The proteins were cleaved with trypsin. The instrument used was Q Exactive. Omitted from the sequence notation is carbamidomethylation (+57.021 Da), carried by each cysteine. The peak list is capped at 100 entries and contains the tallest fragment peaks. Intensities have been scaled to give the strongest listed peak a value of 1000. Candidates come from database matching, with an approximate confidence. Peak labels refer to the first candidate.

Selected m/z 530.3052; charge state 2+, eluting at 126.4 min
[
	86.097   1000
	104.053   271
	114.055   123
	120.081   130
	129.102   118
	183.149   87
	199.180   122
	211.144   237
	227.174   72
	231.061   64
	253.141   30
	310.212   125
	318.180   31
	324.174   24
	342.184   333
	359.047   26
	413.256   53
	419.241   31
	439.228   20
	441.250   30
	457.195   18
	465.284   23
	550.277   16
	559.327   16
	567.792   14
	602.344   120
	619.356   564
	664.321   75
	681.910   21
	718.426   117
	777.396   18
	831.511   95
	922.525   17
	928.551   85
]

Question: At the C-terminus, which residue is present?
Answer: The residue is arginine (R).

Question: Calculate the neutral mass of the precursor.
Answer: 1058.596 Da. Working: subtract the proton mass 1.00728 from the m/z, then multiply by 2.

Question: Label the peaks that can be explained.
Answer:
  86.097 imm. L/I
  104.053 imm. M
  120.081 imm. F
  183.149 int(PL-CO)
  211.144 int(PL)
  253.141 y(4)-NH3(2+)
  310.212 int(PLV)
  324.174 b(3)-H2O
  342.184 b(3)
  413.256 a(4)
  441.250 b(4)
  619.356 y(5)
  718.426 y(6)
  831.511 y(7)
  928.551 y(8)

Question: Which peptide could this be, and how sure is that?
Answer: MPLVPSFLR
P(correct): 0.99

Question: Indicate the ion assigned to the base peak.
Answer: Identity of m/z 86.097: imm. L/I - the immonium ion of leucine or isoleucine.

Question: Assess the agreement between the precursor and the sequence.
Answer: Calculated m/z 530.3046 implies an error of +1.1 ppm.